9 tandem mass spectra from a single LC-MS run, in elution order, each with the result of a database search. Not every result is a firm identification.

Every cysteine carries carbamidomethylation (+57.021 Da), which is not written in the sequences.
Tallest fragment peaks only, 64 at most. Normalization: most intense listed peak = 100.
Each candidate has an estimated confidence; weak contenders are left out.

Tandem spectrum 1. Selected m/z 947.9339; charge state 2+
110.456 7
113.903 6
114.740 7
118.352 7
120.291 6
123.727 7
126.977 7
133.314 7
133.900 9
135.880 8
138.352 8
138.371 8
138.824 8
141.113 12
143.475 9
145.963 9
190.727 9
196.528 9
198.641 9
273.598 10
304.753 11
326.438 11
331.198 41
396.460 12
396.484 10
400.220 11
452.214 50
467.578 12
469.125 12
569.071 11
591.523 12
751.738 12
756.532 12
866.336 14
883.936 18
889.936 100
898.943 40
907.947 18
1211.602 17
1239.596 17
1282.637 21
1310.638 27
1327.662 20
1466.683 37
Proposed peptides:
* GEATAERPGEAAVASS[+79.9663]PSK	0.60
* something unlisted	0.40
Peak assignments: 331.198 (y3), 400.220 (y4-H3PO4), 898.943 (prec-H3PO4++), 1211.602 (a13), 1239.596 (b13), 1282.637 (a14), 1310.638 (b14), 1466.683 (b16-H3PO4)

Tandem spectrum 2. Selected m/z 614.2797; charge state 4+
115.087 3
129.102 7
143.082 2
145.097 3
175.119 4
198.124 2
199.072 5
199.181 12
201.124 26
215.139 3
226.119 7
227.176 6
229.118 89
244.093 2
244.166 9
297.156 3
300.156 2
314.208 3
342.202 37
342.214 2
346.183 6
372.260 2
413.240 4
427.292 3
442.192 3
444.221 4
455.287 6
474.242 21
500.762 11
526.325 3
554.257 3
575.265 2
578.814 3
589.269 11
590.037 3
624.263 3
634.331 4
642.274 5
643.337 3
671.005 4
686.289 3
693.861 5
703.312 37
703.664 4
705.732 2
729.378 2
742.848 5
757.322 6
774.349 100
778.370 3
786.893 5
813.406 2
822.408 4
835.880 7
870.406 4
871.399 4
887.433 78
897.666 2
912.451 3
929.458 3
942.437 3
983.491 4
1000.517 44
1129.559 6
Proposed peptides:
* ESEPQAAADATEVKES[+79.9663]TEEKPK	0.60
* ESEPQAAADATEVKEST[+79.9663]EEKPK	0.25
* something unlisted	0.15
The peaks do not settle the modification site.
Species: Mus musculus
Peak assignments for the leading candidate: 129.102 (y1-H2O), 199.072 (b2-H2O), 244.166 (y2), 372.260 (y3), 578.814 (y10-H3PO4++), 624.263 (b6-H2O), 642.274 (b6), 643.337 (y11-H3PO4++), 693.861 (y12-H3PO4++), 703.664 (y19+++), 729.378 (y13-H3PO4++), 742.848 (y12++), 778.370 (y13++), 786.893 (y14-H3PO4++), 822.408 (y15-H3PO4++), 835.880 (y14++), 871.399 (y15++), 929.458 (y8-H3PO4), 942.437 (y17++)
Likely also present: VEIIANDQGNR/2 at m/z 614.82, with 175.119 (y1), 229.118 (b2), 342.202 (b3), 346.183 (y3), 455.287 (b4), 474.242 (y4), 526.325 (b5), 589.269 (y5), 703.312 (y6), 774.349 (y7), 887.433 (y8), 1000.517 (y9), 1129.559 (y10)

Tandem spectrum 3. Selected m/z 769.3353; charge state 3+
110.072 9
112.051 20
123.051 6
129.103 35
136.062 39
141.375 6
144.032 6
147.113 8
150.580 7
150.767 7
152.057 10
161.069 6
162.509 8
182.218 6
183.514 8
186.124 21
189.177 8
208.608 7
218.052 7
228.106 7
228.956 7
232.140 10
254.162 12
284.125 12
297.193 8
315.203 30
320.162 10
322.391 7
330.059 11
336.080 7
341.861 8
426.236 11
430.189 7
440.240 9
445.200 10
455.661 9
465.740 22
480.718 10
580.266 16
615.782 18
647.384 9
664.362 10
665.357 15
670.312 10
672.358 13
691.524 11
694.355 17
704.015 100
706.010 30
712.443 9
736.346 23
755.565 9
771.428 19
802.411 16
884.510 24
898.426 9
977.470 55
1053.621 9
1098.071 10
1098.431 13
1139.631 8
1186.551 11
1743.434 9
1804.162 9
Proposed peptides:
* KGS[+79.9663]AEGS[+79.9663]SDEEGKLVIDEPAK	0.30
* KGS[+79.9663]AEGSS[+79.9663]DEEGKLVIDEPAK	0.30
* KGSAEGS[+79.9663]S[+79.9663]DEEGKLVIDEPAK	0.30
The peaks do not settle the modification site.
Species: Mus musculus
Peak assignments for the leading candidate: 129.103 (y1-H2O), 147.113 (y1), 186.124 (b2), 297.193 (y3-H2O), 315.203 (y3), 426.236 (y4-H2O), 664.362 (y12++), 672.358 (y6), 771.428 (y7), 884.510 (y8)

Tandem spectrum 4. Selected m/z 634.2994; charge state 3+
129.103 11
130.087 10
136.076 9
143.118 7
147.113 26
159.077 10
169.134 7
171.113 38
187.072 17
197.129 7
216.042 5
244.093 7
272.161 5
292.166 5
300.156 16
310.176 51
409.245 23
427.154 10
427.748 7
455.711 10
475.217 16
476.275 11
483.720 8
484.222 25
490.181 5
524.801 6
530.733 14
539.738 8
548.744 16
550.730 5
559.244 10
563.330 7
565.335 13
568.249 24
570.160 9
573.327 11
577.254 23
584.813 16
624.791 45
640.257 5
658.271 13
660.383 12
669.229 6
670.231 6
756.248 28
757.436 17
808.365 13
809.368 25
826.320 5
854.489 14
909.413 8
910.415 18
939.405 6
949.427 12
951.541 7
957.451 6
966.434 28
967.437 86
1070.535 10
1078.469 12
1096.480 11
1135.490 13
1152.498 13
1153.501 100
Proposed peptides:
* RS[+79.9663]PS[+79.9663]PAPPPPPPPPPPR	0.99
Formula: C81H127N23O26P2
Species: Mus musculus
Peak assignments: 427.154 (b7++), 427.748 (y8++), 475.217 (b9-H3PO4++), 476.275 (y9++), 490.181 (b4-H3PO4), 524.801 (y10++), 563.330 (y5), 573.327 (y11++), 658.271 (b6-H3PO4), 660.383 (y6), 756.248 (b6), 757.436 (y7), 854.489 (y8), 949.427 (b9-H3PO4), 951.541 (y9)

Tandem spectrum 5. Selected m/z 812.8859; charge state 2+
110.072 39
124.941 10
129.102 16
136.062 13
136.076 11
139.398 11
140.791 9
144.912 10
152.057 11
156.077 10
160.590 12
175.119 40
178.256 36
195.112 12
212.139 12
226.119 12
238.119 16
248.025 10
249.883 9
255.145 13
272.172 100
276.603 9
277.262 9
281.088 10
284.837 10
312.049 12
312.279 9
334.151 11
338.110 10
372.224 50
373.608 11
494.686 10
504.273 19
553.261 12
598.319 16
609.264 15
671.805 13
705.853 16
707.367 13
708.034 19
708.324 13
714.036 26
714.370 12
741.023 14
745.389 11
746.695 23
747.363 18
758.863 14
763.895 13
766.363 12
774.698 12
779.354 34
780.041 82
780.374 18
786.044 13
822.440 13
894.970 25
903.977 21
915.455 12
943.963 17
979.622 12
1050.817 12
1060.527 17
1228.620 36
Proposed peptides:
* KTS[+79.9663]PASLDFPEPQK	0.65
* KT[+79.9663]SPASLDFPEPQK	0.25
The peaks do not settle the modification site.
Species: Mus musculus
Peak assignments for the leading candidate: 129.102 (y1-H2O), 212.139 (b2-H2O), 372.224 (y3), 598.319 (y5), 745.389 (y6), 763.895 (prec-H3PO4++), 1060.527 (y9), 1228.620 (y11)

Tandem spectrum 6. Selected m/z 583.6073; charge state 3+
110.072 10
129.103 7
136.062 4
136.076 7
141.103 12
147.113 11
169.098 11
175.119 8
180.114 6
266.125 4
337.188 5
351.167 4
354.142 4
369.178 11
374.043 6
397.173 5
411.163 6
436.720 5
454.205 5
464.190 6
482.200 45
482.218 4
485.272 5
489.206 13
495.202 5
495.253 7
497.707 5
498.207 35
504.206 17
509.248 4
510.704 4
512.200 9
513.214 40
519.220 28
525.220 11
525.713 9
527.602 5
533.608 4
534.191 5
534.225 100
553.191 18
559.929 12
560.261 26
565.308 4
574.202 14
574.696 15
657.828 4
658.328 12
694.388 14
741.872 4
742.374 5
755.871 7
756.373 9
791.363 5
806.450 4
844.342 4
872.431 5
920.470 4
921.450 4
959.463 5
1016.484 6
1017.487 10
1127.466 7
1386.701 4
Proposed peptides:
* APS[+79.9663]VANIGSHCDLSLK	0.90
Formula: C70H118N21O27PS
Species: Mus musculus
Peak assignments: 110.072 (Imm-H), 129.103 (y1-H2O), 141.103 (a2), 147.113 (y1), 169.098 (b2), 337.188 (b4-H3PO4), 436.720 (y7++), 559.929 (y15+++), 657.828 (y12++), 741.872 (y14-H3PO4++), 742.374 (y14-H3PO4++ isotope), 872.431 (y7), 959.463 (y8), 1016.484 (y9)

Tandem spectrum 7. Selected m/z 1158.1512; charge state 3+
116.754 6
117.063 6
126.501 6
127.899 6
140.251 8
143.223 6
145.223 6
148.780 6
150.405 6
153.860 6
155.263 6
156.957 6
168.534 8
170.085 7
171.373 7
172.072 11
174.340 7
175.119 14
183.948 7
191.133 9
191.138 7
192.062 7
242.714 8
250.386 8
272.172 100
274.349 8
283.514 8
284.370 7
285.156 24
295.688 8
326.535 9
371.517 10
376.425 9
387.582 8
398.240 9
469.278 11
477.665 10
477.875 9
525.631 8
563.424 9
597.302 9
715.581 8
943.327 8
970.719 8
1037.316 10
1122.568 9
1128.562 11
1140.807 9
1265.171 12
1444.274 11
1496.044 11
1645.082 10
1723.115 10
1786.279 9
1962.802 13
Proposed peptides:
* NGILAIEGTGSDVDDDMSGDEKQDNES[+79.9663]NVDPR	0.75
* NGILAIEGTGSDVDDDMS[+79.9663]GDEKQDNESNVDPR	0.10
* something unlisted	0.15
The peaks do not settle the modification site.
Species: Mus musculus
Peak assignments for the leading candidate: 172.072 (b2), 175.119 (y1), 272.172 (y2), 285.156 (b3), 398.240 (b4), 469.278 (b5), 1128.562 (b12)

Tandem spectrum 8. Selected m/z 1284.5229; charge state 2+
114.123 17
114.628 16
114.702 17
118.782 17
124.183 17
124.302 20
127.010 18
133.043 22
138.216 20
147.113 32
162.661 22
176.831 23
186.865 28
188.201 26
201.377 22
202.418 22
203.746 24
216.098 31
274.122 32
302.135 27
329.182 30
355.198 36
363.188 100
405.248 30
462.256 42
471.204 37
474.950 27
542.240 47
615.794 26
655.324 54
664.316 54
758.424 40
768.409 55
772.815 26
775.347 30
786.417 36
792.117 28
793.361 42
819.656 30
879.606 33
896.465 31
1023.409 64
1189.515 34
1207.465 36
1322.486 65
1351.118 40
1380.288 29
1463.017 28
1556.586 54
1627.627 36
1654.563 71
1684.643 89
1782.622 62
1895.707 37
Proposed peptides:
* ATGGLCLLGAYADS[+79.9663]DDDESDVSEK	0.99
Formula: C101H159N26O48PS
Species: Mus musculus
Peak assignments: 133.043 (Imm-C(cam)), 147.113 (y1), 216.098 (int. TGG), 274.122 (int. LC), 302.135 (int. SDV), 329.182 (int. TGGL), 363.188 (y3), 462.256 (y4), 542.240 (b6-H2O), 655.324 (b7-H2O), 664.316 (y6), 758.424 (a8), 768.409 (b8-H2O), 775.347 (y7-H2O), 786.417 (b8), 793.361 (y7), 896.465 (b10-H2O), 1023.409 (y9), 1207.465 (y11-H3PO4), 1322.486 (y12-H3PO4), 1556.586 (y14-H3PO4), 1627.627 (y15-H3PO4), 1654.563 (y14), 1684.643 (y16-H3PO4), 1782.622 (y16), 1895.707 (y17)

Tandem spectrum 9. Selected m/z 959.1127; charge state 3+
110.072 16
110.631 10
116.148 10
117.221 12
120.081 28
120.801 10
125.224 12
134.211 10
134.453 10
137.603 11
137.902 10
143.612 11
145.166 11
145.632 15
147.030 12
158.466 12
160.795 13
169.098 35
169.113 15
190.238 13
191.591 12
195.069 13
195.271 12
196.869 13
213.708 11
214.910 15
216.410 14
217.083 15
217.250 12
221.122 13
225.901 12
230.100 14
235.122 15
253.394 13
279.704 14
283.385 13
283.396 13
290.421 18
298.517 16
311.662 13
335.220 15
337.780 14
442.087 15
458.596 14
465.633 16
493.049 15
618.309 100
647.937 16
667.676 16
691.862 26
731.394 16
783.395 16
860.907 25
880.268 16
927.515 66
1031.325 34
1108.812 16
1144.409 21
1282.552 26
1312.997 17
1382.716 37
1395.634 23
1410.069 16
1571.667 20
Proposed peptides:
* RGS[+79.9663]GS[+79.9663]VDETLFALPAASEPVIPSSAEK	0.50
* something unlisted	0.50
Peak assignments: 120.081 (Imm-F), 618.309 (y6), 691.862 (y14++), 731.394 (y7), 927.515 (y9), 1031.325 (b9-H2O), 1144.409 (b10-H2O), 1282.552 (b12-H3PO4), 1382.716 (y14), 1395.634 (b13-H3PO4)

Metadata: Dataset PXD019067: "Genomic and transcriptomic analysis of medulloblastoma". Sample origin: Mus musculus. Primary cerebellar neural progenitor cells, trypsin digestion, phosphopeptide analysis; nano-LC (EASY-nLC 1200, PepMap C18, 260 min gradient) on Orbitrap Fusion Lumos, data-dependent HCD MS/MS, label-free; PEAKS Studio 8.5. Sample conditions: material: cerebellar neural progenitor cells (primary culture); extract: phosphopeptides. The digesting enzyme was trypsin.